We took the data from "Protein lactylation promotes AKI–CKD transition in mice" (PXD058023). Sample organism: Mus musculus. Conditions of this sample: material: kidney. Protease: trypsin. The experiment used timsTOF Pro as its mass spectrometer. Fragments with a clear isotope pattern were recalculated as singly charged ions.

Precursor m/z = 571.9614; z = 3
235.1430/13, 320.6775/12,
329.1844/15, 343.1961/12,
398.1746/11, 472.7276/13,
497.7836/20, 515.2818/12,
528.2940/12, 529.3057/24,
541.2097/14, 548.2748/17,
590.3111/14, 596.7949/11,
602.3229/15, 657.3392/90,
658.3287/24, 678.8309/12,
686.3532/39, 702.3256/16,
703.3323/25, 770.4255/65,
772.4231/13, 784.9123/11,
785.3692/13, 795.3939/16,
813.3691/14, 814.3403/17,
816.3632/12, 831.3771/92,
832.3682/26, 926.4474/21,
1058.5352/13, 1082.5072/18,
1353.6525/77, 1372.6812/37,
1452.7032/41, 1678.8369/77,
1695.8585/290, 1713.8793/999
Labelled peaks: {"528.2940": "y4", "657.3392": "y5", "770.4255": "y6", "686.3532": "y11^2+", "343.1961": "b2", "702.3256": "b5", "831.3771": "b6", "472.7276": "b7^2+", "1353.6525": "y11-H2O", "784.9123": "y12-NH3^2+", "813.3691": "b6-H2O", "814.3403": "b6-NH3", "926.4474": "b7-H2O", "1713.8793": "precursor"}
Call: QK[hydroxyisobutyryl]TEEELLEIMHK
Probability correct: 75%
Also possible: none of these [25%]